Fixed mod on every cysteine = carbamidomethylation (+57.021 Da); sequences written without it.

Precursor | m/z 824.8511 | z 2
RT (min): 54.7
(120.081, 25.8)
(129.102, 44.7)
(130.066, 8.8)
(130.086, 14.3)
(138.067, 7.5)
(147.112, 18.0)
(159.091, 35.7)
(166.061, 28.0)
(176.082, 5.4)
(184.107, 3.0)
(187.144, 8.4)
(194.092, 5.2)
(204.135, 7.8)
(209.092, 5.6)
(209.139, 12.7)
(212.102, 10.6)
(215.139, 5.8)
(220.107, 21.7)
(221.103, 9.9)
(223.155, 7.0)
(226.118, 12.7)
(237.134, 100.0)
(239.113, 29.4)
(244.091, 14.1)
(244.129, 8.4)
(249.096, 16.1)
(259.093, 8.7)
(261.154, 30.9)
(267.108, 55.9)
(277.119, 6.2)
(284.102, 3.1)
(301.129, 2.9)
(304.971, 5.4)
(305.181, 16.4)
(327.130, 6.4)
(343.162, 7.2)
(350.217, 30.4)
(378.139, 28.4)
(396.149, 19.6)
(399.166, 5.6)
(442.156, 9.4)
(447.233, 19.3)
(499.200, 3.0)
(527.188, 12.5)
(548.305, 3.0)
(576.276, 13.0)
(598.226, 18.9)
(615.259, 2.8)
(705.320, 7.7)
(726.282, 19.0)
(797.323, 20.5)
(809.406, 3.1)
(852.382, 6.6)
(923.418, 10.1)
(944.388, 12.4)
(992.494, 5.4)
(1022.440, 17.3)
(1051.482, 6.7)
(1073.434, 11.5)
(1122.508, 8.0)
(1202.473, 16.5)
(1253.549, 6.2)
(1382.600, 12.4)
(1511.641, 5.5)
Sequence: HEEMAQAFEEWNK [99%]
Modifications: none | Formula: C72H101N19O24S | Calculated mass: 1647.6988 Da | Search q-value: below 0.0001 | Protein match: 6-phosphogluconate dehydrogenase, decarboxylating (Pgd, Q9DCD0) | Residues: 213-225 | Protein's organism: Mus musculus | Order taken from the database: none
Peak assignments: 120.081 (F immonium), 129.102 (y1-18), 130.086 (y1-17), 147.112 (y1), 159.091 (W immonium), 239.113 (a2), 244.129 (y2-17), 249.096 (b2-18), 259.093 (internal EE), 261.154 (y2), 267.108 (b2), 277.119 (internal FE), 301.129 (internal WN), 378.139 (b3-18), 396.149 (b3), 399.166 (b7(2+)), 447.233 (y3), 527.188 (b4), 576.276 (y4), 598.226 (b5), 705.320 (y5), 726.282 (b6), 797.323 (b7), 852.382 (y6), 923.418 (y7), 944.388 (b8), 1051.482 (y8), 1073.434 (b9), 1122.508 (y9), 1202.473 (b10), 1253.549 (y10), 1382.600 (y11), 1511.641 (y12)

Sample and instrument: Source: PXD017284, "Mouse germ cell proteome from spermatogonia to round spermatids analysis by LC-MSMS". Species of origin: Mus musculus. Proteolytic enzyme: trypsin. Fragmentation was carried out by HCD, with Q Exactive HF as the instrument.